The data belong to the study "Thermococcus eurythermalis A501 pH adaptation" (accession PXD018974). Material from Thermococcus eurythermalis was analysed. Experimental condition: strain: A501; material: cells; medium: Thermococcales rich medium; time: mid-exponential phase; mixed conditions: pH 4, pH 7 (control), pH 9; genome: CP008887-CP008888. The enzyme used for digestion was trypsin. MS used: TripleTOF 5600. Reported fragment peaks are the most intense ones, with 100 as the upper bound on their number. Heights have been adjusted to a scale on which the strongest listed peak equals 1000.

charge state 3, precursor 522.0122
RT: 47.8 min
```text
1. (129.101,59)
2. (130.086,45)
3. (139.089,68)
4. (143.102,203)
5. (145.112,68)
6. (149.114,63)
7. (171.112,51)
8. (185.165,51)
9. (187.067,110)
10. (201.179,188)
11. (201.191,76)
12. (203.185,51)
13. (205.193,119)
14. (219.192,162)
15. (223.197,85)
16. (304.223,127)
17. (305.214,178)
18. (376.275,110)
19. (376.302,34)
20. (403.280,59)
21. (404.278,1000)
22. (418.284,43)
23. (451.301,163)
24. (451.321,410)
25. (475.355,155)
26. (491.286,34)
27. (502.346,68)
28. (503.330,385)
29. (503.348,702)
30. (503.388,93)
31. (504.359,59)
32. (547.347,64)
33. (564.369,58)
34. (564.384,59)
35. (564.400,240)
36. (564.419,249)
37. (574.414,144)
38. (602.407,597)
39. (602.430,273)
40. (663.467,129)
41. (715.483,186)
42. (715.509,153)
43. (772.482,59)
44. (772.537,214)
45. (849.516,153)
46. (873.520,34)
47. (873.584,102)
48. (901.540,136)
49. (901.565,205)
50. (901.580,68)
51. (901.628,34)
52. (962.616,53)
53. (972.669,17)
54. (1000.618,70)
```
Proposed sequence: (+304.21)-VVVLGEVLK(+304.21) (prob. 0.99)
Modified residues: an iTRAQ 8-plex tag on the N-terminus and an iTRAQ 8-plex tag on K9 | Molecular formula: C59[13C]14H130N16[15N]2O18 | Intensity explained: 57% | Bonds covered: 8 of 8 | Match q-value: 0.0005 | From protein: DNA polymerase sliding clamp (pcn, A0A097QVI2) | Residues: 134-142 | Taxon: Thermococcus eurythermalis
Annotated peaks: 451.32 y1; 564.40 y2; 663.47 y3; 849.52 y5; 962.62 y6; 404.28 b1; 503.35 b2; 602.41 b3; 715.51 b4; 772.54 b5; 901.57 b6; 1000.62 b7; 376.28 a1; 475.36 a2; 574.41 a3; 171.11 internal-LG; 187.07 internal-GE; 305.21 tag ion; 504.36 b2+i